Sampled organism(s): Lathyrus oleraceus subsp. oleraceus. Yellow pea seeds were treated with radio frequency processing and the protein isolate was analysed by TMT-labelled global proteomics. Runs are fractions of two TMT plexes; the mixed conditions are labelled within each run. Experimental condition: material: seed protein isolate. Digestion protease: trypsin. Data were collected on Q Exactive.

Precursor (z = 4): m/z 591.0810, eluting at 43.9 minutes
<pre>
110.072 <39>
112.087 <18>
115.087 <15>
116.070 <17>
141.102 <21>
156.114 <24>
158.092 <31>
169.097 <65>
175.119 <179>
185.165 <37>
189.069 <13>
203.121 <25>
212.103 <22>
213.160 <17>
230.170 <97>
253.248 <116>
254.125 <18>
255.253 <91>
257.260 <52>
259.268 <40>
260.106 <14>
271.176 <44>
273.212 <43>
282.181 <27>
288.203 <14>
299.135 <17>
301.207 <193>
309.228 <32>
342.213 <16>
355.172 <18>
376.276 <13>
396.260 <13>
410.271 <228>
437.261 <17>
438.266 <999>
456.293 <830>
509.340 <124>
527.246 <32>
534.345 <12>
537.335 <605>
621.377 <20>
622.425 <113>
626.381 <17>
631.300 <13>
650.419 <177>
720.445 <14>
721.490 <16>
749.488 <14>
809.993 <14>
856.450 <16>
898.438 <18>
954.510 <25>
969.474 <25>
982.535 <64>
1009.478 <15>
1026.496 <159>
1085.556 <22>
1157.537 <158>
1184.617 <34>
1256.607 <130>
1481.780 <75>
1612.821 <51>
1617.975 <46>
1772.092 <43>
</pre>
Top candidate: [+229.1629]-AHVIVMGATNRPNSIDPALR
Match probability: 99%
PTMs: a TMT 6/10/11-plex tag on the N-terminus
Elemental formula: C99[13C]4H174N31[15N]O29S
Theoretical neutral mass: 2360.2950 Da
Precursor error: -0.0 ppm
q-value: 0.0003
Neutral mass: 2360.295 Da
Stretches of unproven order: G7-R11, P12-D16, P17-A18
Fragment annotation: 438.266 b2, 456.293 y4, 537.335 b3, 410.271 a2, 301.207 b1, 175.119 y1, 650.419 b4, 509.340 a3, 622.425 a4, 230.170 whole tag, 1481.780 y14, 169.097 int. PA, 982.535 y9, 1612.821 y15, 271.176 y2-NH3, 273.212 a1, 110.072 immonium H, 185.165 int. VI-CO, 527.246 int. PNSID, 158.092 y1-NH3, 282.181 int. PAL, 212.103 int. PN, 141.102 int. PA-CO, 112.087 immonium R-NH3, 213.160 int. VI, 299.135 int. PNS, 342.213 y3-NH3, 721.490 a5, 856.450 y16^2, 288.203 y2, 749.488 b5, 260.106 int. MGA, 189.069 int. MG